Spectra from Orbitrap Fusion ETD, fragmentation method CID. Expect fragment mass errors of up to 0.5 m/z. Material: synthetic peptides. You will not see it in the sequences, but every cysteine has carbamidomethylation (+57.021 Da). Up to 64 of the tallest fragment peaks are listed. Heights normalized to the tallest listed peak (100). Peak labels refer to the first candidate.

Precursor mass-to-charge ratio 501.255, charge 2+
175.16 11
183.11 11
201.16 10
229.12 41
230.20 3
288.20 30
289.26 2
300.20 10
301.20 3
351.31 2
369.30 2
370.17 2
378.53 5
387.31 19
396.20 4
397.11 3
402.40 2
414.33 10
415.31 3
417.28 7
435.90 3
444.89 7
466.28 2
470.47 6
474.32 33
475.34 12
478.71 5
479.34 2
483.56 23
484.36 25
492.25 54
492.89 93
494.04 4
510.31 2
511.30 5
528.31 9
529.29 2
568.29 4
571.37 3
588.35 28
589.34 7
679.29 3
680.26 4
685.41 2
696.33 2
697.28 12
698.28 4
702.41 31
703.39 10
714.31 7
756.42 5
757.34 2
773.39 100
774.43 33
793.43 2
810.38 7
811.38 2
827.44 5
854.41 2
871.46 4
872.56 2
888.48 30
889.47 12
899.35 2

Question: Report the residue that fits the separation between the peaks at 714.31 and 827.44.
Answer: Difference 113.13, in line with leucine or isoleucine (L/I) (residue mass 113.08).

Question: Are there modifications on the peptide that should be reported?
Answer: No, nothing to report.

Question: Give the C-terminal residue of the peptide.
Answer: R, arginine.

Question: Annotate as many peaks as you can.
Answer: [(175.16, "y1 +R"), (288.20, "y2 +I"), (417.28, "y3 +E"), (474.32, "y4 +G"), (588.35, "y5 +N"), (702.41, "y6 +N"), (773.39, "y7 +A"), (387.31, "y7(2+)"), (888.48, "y8 +D"), (444.89, "y8(2+)"), (229.12, "b2 +ID"), (300.20, "b3 +A"), (414.33, "b4 +N"), (528.31, "b5 +N"), (714.31, "b7 +GE"), (827.44, "b8 +I"), (571.37, "y5-NH3"), (685.41, "y6-NH3"), (756.42, "y7-NH3"), (871.46, "y8-NH3"), (396.20, "b4-H2O"), (510.31, "b5-H2O"), (511.30, "b5-NH3"), (568.29, "b6-NH3"), (696.33, "b7-H2O"), (697.28, "b7-NH3"), (810.38, "b8-NH3"), (201.16, "a2"), (492.25, "parent-H2O(2+)"), (415.31, "b4 13C"), (475.34, "y4 13C"), (529.29, "b5 13C"), (589.34, "y5 13C"), (698.28, "b7-NH3 13C"), (703.39, "y6 13C"), (757.34, "y7-NH3 13C"), (774.43, "y7 13C"), (811.38, "b8-NH3 13C"), (872.56, "y8-NH3 13C"), (889.47, "y8 13C")]

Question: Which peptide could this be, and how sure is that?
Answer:
  IDANNGEIR (confidence 99%)

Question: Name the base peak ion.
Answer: The signal at m/z 773.39 corresponds to y7, namely the last 7 residues (ANNGEIR), charge 1+.

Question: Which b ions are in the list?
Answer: b2, b3, b4, b5, b7 and b8.